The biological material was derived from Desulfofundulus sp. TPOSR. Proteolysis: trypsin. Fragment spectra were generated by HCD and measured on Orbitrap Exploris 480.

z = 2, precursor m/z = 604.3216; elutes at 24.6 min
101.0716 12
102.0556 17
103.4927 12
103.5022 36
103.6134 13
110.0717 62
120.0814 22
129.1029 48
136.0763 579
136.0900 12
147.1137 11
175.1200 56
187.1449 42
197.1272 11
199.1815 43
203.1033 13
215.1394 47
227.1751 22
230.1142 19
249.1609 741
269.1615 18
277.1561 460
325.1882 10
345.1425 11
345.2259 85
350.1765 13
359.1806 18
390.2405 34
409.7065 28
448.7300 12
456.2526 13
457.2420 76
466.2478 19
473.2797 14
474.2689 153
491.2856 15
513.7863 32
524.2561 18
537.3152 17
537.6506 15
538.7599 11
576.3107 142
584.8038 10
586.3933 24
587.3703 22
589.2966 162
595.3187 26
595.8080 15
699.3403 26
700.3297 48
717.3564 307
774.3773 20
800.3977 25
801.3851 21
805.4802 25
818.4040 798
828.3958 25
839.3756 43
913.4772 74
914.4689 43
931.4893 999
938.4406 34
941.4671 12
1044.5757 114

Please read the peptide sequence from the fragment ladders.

With m/z 604.3216 and charge 2+, the precursor has a neutral mass of 1206.629 Da.

y series, C-terminal end first, starting from the mass of water plus a proton (19.018):
y1 175.1200: +156.1022 = R
y3 345.2259: +170.1059 = a gap that fits A + V, or G + L/I (order open)
y4 474.2689: +129.0430 = E
y5 589.2966: +115.0277 = D
y6 717.3564: +128.0598 = Q
y7 818.4040: +101.0476 = T
y8 931.4893: +113.0853 = L/I
y9 1044.5757: +113.0864 = L/I
Gap from the last y ion to MH+: 163.06 = Y

b series, read from the N-terminus, beginning at a proton (1.007):
b2 277.1561: +276.1488 = a gap that fits L/I + Y (order open)
b3 390.2405: +113.0844 = L/I
b4 491.2856: +101.0451 = T

What the steps support is YLLTQDE{170.1059}R; they leave the rest open. Each L may be isoleucine.

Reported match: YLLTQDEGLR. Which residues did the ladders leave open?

GL accounts for the 170.1059 gap (calc. 170.106).
Total: 1206.624 Da calculated, 1206.629 Da from the precursor.

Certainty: confident, 99%
Fragment matches: 101.0716 = immonium Q | 102.0556 = immonium E | 136.0763 = immonium Y | 175.1200 = y1 | 187.1449 = int LT-CO | 199.1815 = int LL-CO | 215.1394 = int LT | 227.1751 = int LL | 230.1142 = int TQ | 249.1609 = a2 | 277.1561 = b2 | 345.1425 = int TQD | 345.2259 = y3 | 350.1765 = y6-H2O++ | 359.1806 = y6++ | 390.2405 = b3 | 409.7065 = y7++ | 457.2420 = y4-NH3 | 466.2478 = y8++ | 473.2797 = b4-H2O | 474.2689 = y4 | 491.2856 = b4 | 513.7863 = y9-H2O++ | 589.2966 = y5 | 595.3187 = precursor-H2O++ | 595.8080 = precursor-NH3++ | 699.3403 = y6-H2O | 700.3297 = y6-NH3 | 717.3564 = y6 | 800.3977 = y7-H2O | 801.3851 = y7-NH3 | 818.4040 = y7 | 913.4772 = y8-H2O | 914.4689 = y8-NH3 | 931.4893 = y8 | 1044.5757 = y9